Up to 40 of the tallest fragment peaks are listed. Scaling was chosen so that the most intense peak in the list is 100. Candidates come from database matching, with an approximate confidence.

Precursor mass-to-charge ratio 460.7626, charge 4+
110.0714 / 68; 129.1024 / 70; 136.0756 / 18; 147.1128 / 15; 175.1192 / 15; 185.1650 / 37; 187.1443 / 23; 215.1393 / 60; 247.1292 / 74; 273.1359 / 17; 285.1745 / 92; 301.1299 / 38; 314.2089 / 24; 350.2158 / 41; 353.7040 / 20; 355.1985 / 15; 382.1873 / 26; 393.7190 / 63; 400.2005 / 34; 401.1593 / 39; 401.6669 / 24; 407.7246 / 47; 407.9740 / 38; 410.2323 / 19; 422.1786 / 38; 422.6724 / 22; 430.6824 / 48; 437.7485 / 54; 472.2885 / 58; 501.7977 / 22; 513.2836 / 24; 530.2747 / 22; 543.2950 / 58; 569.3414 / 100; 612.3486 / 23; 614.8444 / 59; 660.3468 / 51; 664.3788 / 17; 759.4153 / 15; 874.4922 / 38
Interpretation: LVHYVPEKPAHPSIPR
Probability: 0.99
PTMs: none
Elemental formula: C86H134N24O21
Mass error: +3.1 ppm
Matched intensity: 64%
Bonds covered: 10 of 15
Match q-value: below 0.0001
Protein match: UPF0425 pyridoxal phosphate-dependent protein MMP0002 (MMP0002, Q6M1B4)
Position in protein: 103-118
Taxon: Methanococcus maripaludis
Peak identities:
110.0714,immonium H
136.0756,immonium Y
175.1192,y_1+
185.1650,a_2+
273.1359,int. HY-CO
285.1745,y_5++
301.1299,int. HY
350.2158,b_3+
353.7040,y_6++
355.1985,int. PEK
400.2005,int. VHY
407.7246,y_14++++
407.9740,y_14++++ 13C
410.2323,y_11+++
437.7485,y_8++
472.2885,y_4+
501.7977,y_9++
513.2836,b_4+
543.2950,y_14+++
569.3414,y_5+
612.3486,b_5+
614.8444,y_11++
660.3468,int. PEKPAH
664.3788,y_12++
874.4922,y_8+

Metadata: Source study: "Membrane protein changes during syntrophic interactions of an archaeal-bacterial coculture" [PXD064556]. Species in the dataset: Nitratidesulfovibrio vulgaris str. Hildenborough and Methanococcus maripaludis S2. Recorded for this sample: treatment: monoculture; material: whole cells; medium: CCMA medium, anaerobic, 37 °C; time: stationary phase. Protein digestion was performed with trypsin. Instrument: Orbitrap Exploris 480, HCD.